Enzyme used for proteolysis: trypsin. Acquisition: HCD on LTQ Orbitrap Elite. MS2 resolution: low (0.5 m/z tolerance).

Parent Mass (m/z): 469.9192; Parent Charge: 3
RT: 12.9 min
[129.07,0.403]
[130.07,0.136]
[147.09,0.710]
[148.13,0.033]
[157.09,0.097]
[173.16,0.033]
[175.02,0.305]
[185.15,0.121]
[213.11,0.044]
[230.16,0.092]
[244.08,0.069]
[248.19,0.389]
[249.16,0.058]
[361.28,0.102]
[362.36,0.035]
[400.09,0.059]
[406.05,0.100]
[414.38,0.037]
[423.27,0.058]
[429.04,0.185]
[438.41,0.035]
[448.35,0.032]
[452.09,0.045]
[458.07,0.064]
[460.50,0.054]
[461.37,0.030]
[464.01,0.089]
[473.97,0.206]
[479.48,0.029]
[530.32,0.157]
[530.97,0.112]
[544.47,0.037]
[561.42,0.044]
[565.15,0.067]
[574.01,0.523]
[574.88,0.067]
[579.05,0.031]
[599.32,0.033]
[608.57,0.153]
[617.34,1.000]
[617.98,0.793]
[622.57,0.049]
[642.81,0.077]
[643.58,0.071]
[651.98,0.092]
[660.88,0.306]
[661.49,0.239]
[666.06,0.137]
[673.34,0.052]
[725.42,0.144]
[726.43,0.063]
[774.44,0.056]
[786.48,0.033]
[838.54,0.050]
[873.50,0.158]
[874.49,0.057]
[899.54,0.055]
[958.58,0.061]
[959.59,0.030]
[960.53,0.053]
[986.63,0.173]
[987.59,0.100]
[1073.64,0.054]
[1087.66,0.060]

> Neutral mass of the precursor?
1406.736 Da; that is (m/z − 1.00728) times 3.

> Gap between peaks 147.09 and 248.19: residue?
Observed 101.10, residue mass 101.05, matched to threonine (T).

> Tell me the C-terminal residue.
Lysine, i.e. K.

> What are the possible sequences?
SSSSINRDTVITK - firm, 99%

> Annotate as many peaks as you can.
y(1) (147.09); y(2) (248.19); y(3) (361.28); y(4) (460.50); y(5) (561.42); y(8)^2+ (473.97); y(9)^2+ (530.32); y(10)^2+ (574.01); y(11)^2+ (617.34); y(12)^2+ (660.88); b(2) (175.02); y(1)-18 (129.07); y(2)-18 (230.16); y(11)-18^2+ (608.57); y(12)-18^2+ (651.98); b(2)-18 (157.09); b(3)-18 (244.08); parent-18^3+ (464.01); y(3) M+1 (362.36)